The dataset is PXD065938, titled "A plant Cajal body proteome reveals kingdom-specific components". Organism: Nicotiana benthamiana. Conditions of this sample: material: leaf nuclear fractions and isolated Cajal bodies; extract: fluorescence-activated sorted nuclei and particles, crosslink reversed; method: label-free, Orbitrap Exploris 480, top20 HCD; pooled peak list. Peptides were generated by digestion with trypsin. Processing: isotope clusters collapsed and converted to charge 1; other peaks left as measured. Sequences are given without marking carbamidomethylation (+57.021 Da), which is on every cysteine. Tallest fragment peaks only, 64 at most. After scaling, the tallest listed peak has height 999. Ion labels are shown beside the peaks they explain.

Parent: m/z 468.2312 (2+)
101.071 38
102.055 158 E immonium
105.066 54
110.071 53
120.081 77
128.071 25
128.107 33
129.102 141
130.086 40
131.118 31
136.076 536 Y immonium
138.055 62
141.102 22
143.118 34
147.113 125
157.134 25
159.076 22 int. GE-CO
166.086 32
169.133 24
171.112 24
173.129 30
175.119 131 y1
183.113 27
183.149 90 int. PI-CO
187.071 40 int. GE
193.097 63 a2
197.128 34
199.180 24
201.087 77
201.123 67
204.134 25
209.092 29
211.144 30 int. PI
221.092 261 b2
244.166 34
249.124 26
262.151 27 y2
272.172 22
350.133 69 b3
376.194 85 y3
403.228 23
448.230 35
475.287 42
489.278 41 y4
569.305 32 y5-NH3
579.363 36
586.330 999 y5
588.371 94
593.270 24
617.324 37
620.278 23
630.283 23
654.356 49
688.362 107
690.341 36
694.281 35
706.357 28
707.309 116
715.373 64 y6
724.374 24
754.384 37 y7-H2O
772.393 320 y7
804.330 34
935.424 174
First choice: YGEPINSR
Probability: 0.99
Formula: C40H62N12O14 | Precursor error: -3.2 ppm | Explained intensity: 58% | Bond coverage: 7 of 7 | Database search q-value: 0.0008 | Neutral mass: 934.448 Da